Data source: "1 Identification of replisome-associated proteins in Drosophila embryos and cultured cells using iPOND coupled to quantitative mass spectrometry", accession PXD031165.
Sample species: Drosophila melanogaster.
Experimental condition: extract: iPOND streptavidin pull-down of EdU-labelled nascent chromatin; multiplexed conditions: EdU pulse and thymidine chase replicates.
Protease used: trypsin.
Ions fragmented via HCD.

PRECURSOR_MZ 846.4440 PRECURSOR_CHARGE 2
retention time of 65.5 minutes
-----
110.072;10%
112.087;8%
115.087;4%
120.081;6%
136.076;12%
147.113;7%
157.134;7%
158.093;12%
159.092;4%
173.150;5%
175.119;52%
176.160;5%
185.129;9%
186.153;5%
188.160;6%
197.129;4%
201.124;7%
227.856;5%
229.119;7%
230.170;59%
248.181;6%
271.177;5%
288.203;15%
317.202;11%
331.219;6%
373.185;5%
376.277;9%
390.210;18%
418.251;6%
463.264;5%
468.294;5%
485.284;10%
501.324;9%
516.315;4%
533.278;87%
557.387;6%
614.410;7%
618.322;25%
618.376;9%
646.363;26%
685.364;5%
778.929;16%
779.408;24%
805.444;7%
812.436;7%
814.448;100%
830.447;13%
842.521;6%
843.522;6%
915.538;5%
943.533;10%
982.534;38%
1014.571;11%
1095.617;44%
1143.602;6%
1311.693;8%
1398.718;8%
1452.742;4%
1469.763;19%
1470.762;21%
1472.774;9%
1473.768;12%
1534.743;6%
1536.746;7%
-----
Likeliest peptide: [TMT6plex]-STDLPSLAENM[Oxidation]LR
Est. probability: 99%
Lower-ranked matches: n/a
Elemental formula: C68[13C]4H123N18[15N]O25S | Calculated monoisotopic mass: 1690.8763 Da | Precursor mass error: -1.7 ppm | Matched intensity: 60% | Bond coverage: 10 of 12 | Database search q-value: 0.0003 | Protein's organism: Drosophila melanogaster | Measured neutral mass: 1690.873 Da
Peak annotations: {"175.119": "y1", "288.203": "y2", "317.202": "b1", "418.251": "b2", "533.278": "b3", "646.363": "b4", "830.447": "b6", "943.533": "b7", "1014.571": "b8", "1143.602": "b9", "158.093": "y1-NH3", "271.177": "y2-NH3", "485.284": "y4-CH4SO", "685.364": "y6-CH4SO", "982.534": "y9-CH4SO", "1095.617": "y10-CH4SO", "1311.693": "y12-CH4SO", "812.436": "b6-H2O", "915.538": "a7", "814.448": "precursor-CH4SO(2+)", "112.087": "Imm-R-NH3", "230.170": "intact tag"}